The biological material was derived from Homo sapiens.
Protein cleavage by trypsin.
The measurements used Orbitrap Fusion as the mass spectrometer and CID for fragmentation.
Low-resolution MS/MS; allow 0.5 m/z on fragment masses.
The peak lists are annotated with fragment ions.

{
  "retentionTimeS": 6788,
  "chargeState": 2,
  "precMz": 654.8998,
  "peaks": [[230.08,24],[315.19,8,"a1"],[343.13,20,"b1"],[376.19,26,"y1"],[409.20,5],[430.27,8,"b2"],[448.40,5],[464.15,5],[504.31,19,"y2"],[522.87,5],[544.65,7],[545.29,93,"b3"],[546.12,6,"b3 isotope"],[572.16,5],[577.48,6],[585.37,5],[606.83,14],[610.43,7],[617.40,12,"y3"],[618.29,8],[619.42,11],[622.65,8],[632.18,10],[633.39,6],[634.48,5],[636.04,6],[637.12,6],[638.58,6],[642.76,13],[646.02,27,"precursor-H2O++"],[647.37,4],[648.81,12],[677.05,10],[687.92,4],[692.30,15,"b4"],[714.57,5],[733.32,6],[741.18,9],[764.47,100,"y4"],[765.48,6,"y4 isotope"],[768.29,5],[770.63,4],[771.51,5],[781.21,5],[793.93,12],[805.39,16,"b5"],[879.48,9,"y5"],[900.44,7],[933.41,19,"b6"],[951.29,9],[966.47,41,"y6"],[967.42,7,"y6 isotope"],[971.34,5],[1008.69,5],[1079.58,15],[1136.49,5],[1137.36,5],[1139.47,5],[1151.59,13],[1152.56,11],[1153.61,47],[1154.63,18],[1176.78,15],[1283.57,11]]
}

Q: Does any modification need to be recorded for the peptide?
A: Yes (a TMT 6/10/11-plex tag on the N-terminus and a TMT 6/10/11-plex tag on K7).

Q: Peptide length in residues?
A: 7 residues long.

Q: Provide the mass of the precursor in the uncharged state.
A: It comes to 1307.785 Da, via (m/z − 1.00728) × 2.

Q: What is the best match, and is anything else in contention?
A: [TMT6plex]-ISDFLQK[TMT6plex] (99%)

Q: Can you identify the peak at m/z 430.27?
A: Ion b2 is the peak at m/z 430.27: the first 2 residues (IS), charge 1+.

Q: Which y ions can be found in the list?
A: y1, y2, y3, y4, y5 and y6.

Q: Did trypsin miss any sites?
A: None.